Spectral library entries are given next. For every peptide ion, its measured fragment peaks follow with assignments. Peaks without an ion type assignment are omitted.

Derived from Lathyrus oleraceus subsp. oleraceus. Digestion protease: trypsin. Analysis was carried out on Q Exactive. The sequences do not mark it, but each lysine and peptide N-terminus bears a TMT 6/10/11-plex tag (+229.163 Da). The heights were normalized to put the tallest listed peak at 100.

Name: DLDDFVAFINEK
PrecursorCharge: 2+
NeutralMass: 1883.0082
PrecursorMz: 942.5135
mz_array: [120.081, 219.113, 226.083, 228.134, 229.118, 230.170, 235.108, 244.093, 247.144, 263.102, 318.180, 344.145, 345.197, 362.171, 376.275, 378.129, 430.286, 458.280, 477.199, 487.307, 491.213, 505.318, 573.308, 602.335, 619.361, 670.326, 688.335, 732.445, 807.406, 835.403, 879.510, 906.475, 934.472, 950.552, 977.513, 1005.508, 1049.625, 1124.581, 1134.561, 1152.581, 1196.688, 1265.663, 1426.749]
intensity_array: [19, 3, 1, 1, 2, 74, 1, 3, 2, 2, 2, 1, 45, 2, 32, 2, 9, 9, 3, 4, 1, 14, 39, 4, 23, 2, 100, 8, 16, 53, 9, 12, 34, 12, 3, 35, 3, 4, 2, 12, 3, 4, 3]
annotation: ["F immonium", "internal-AF", "internal-NE-H2O", "internal-IN", "internal-LD", "whole tag", "internal-DF-CO", "internal-NE", "internal-FV", "internal-DF", "internal-FVA", "internal-LDD", "b1", "internal-DFV", "y1", "internal-DDF", "a2", "b2", "internal-DDFV", "y2-H2O", "internal-LDDF", "y2", "b3", "y3-NH3", "y3", "b4-H2O", "b4", "y4", "a5", "b5", "y5", "a6", "b6", "y6", "a7", "b7", "y7", "a8", "b8-H2O", "b8", "y8", "b9", "y10"]
Posterior probability: 99%

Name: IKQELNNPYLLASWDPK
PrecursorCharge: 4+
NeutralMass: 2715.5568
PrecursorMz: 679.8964
mz_array: [159.092, 230.170, 233.128, 246.124, 261.123, 274.118, 343.254, 376.275, 473.328, 588.355, 700.510, 828.569, 861.464, 929.620, 957.612, 1042.704, 1070.700, 1156.743, 1166.726, 1184.742, 1270.793, 1281.752, 1298.784, 1367.837, 1378.804, 1395.835, 1530.903, 1541.871, 1558.898, 1643.978, 1671.983]
intensity_array: [7, 8, 3, 1, 2, 1, 1, 8, 45, 3, 2, 3, 1, 3, 14, 2, 10, 3, 1, 28, 11, 11, 100, 2, 1, 13, 13, 4, 17, 1, 3]
annotation: ["W immonium", "whole tag", "internal-PY-CO", "internal-SW-CO", "internal-PY", "internal-SW", "b1", "y1", "y2", "y3", "b2", "b3", "y5", "a4", "b4", "a5", "b5", "a6", "b6-H2O", "b6", "a7", "b7-NH3", "b7", "a8", "b8-NH3", "b8", "a9", "b9-NH3", "b9", "a10", "b10"]
Posterior probability: 99%

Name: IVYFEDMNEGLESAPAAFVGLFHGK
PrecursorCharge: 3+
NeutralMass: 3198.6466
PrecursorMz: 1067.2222
mz_array: [110.071, 120.081, 136.076, 141.102, 143.118, 169.097, 171.113, 230.170, 240.134, 244.093, 315.259, 343.254, 376.275, 433.297, 442.324, 570.354, 605.385, 717.424, 752.452, 881.497, 887.527, 996.524, 1127.562, 1372.803]
intensity_array: [32, 44, 10, 8, 10, 24, 9, 86, 23, 8, 25, 55, 27, 82, 49, 52, 66, 22, 21, 34, 37, 100, 35, 18]
annotation: ["H immonium", "F immonium", "Y immonium", "internal-AP-CO", "internal-GL-CO", "internal-AP", "internal-GL", "whole tag", "internal-APA", "internal-NE", "a1", "b1", "y1", "y2", "b2", "y3", "b3", "y4", "b4", "b5", "y6", "b6", "b7", "y11"]
Posterior probability: 99%

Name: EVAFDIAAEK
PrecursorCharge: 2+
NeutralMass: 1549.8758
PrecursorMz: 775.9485
mz_array: [120.081, 171.113, 201.123, 229.118, 230.170, 263.103, 300.155, 331.217, 334.139, 359.212, 371.191, 376.276, 430.286, 433.208, 458.281, 501.325, 505.318, 529.318, 576.355, 647.392, 676.387, 760.477, 773.403, 791.413, 875.504, 904.498, 947.538, 975.535, 1022.574, 1046.573, 1093.609, 1175.617, 1192.674, 1550.882]
intensity_array: [2, 2, 2, 2, 83, 2, 3, 32, 8, 76, 1, 36, 18, 3, 42, 5, 18, 38, 22, 28, 12, 22, 2, 100, 15, 18, 2, 16, 9, 10, 12, 4, 6, 35]
annotation: ["F immonium", "internal-VA", "internal-DI-CO", "internal-DI", "whole tag", "internal-FD", "internal-DIA", "a1", "internal-AFD", "b1", "internal-DIAA", "y1", "a2", "internal-VAFD", "b2", "a3", "y2", "b3", "y3", "y4", "b4", "y5", "b5-H2O", "b5", "y6", "b6", "a7", "b7", "y7", "b8", "y8", "b9", "y9", "precursor"]
Posterior probability: 99%

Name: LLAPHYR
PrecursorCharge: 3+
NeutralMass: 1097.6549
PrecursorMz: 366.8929
mz_array: [110.072, 112.087, 136.076, 157.109, 158.092, 175.119, 207.124, 230.170, 235.119, 273.135, 301.129, 315.259, 321.155, 338.182, 343.254, 398.182, 428.343, 456.338, 458.215, 475.241, 499.381, 527.375, 555.266, 572.294, 643.331, 756.420]
intensity_array: [26, 2, 8, 2, 4, 26, 6, 46, 24, 10, 12, 34, 9, 34, 100, 1, 13, 70, 10, 55, 6, 30, 4, 34, 3, 3]
annotation: ["H immonium", "R-NH3 immonium", "Y immonium", "y1-H2O", "y1-NH3", "y1", "internal-PH-CO", "whole tag", "internal-PH", "internal-HY-CO", "internal-HY", "a1", "y2-NH3", "y2", "b1", "internal-PHY", "a2", "b2", "y3-NH3", "y3", "a3", "b3", "y4-NH3", "y4", "y5", "y6"]
Posterior probability: 99%